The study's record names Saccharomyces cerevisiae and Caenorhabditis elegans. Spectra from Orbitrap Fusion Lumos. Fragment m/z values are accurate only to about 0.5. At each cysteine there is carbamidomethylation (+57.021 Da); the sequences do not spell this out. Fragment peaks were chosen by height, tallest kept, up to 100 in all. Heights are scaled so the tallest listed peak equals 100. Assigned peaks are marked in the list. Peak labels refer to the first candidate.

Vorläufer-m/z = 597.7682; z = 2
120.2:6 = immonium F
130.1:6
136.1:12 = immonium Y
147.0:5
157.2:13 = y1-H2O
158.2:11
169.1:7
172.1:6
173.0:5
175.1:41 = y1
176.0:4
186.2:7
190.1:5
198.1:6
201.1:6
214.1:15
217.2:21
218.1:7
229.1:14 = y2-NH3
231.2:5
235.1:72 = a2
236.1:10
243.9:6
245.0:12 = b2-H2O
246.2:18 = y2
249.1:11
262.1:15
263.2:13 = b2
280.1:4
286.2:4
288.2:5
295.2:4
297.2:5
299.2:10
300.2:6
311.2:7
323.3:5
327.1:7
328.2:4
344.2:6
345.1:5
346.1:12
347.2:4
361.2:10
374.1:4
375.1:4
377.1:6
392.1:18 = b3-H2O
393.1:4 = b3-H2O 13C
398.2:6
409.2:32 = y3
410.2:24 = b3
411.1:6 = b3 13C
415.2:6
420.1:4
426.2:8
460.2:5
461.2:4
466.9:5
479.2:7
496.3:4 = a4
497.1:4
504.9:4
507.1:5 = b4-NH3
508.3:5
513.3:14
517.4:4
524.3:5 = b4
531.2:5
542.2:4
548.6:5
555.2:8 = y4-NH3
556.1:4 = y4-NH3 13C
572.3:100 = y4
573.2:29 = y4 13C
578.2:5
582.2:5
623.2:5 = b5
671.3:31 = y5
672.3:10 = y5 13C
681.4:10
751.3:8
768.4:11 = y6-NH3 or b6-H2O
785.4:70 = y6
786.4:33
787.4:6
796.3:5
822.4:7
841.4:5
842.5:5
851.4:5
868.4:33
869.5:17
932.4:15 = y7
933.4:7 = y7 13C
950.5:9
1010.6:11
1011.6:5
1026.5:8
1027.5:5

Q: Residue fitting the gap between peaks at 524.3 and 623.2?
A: A residue mass of 99.1, that of valine (V), matches the observed gap of 98.9.

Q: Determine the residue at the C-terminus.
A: Arginine, R.

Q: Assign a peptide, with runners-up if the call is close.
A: DFM[Oxidation]NVYYAR
Est. probability: 99%

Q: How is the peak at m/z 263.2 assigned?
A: The ion observed at m/z 263.2 is b2. It represents the first 2 residues (DF), charge 1+.

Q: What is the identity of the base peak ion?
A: m/z 572.3 corresponds to y4, i.e. the last 4 residues (YYAR), charge 1+.

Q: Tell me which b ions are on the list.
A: b2, b3, b4 and b5.

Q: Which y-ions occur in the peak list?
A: y1, y2, y3, y4, y5, y6 and y7.